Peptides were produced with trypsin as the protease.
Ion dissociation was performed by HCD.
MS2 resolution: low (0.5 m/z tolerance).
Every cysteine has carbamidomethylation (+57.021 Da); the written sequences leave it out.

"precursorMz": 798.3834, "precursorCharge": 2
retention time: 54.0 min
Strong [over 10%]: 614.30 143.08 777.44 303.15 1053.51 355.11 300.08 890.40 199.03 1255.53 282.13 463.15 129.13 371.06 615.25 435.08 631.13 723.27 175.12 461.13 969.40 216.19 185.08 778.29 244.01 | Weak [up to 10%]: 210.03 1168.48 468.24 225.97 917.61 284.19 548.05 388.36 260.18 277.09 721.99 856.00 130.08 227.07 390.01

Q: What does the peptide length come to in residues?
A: The peptide has 13 residues.

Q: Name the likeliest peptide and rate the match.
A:
* ENPSDYLYPEQLK	99%

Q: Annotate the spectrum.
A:
* 129.13 = y1-H2O
* 225.97 = b2-H2O
* 244.01 = b2
* 260.18 = y2
* 388.36 = y3
* 614.30 = y5
* 615.25 = y5 13C
* 777.44 = y6
* 778.29 = y6 13C
* 890.40 = y7
* 1053.51 = y8
* 1168.48 = y9
* 1255.53 = y10

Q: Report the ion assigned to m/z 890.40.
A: The ion observed at m/z 890.40 is y7. It represents the last 7 residues (LYPEQLK), charge 1+.

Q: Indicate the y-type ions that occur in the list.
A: y2, y3, y5, y6, y7, y8, y9 and y10.